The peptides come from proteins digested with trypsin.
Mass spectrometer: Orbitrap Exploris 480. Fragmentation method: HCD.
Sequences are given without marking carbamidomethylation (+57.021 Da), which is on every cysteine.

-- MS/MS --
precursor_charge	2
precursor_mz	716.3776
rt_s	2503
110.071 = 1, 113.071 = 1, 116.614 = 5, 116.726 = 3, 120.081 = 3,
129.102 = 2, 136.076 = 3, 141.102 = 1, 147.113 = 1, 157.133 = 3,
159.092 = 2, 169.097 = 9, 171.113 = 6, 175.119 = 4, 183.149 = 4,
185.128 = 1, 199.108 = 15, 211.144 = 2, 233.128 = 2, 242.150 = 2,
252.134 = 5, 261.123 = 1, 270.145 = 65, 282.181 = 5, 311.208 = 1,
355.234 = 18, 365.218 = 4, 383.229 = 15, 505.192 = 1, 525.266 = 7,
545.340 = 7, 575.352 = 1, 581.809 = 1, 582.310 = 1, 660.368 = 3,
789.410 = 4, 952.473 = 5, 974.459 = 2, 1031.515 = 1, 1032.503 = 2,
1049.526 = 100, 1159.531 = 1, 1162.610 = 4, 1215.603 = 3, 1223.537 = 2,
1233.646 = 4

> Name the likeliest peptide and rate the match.
#1 TPAIPYEDLSVAR (near certain, 99%)

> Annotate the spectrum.
175.119	y1
545.340	y5
660.368	y6
789.410	y7
952.473	y8
1049.526	y9
525.266	y9^2
1162.610	y10
581.809	y10^2
1233.646	y11
199.108	b2
270.145	b3
383.229	b4
1031.515	y9-H2O
1032.503	y9-NH3
252.134	b3-H2O
365.218	b4-H2O
171.113	a2
242.150	a3
355.234	a4
141.102	PA-CO internal
157.133	AI-CO internal
169.097	PA internal
183.149	IP-CO internal
185.128	AI internal
211.144	IP internal
233.128	PY-CO internal
261.123	PY internal
282.181	PAI internal
505.192	PYED internal
136.076	imm. Y
582.310	y10^2 13C

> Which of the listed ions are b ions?
b2, b3 and b4.

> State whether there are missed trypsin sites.
Zero.

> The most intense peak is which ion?
For m/z 1049.526, the assignment is y9: the last 9 residues (PYEDLSVAR), charge 1+.

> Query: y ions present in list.
y1, y5, y6, y7, y8, y9, y10 and y11.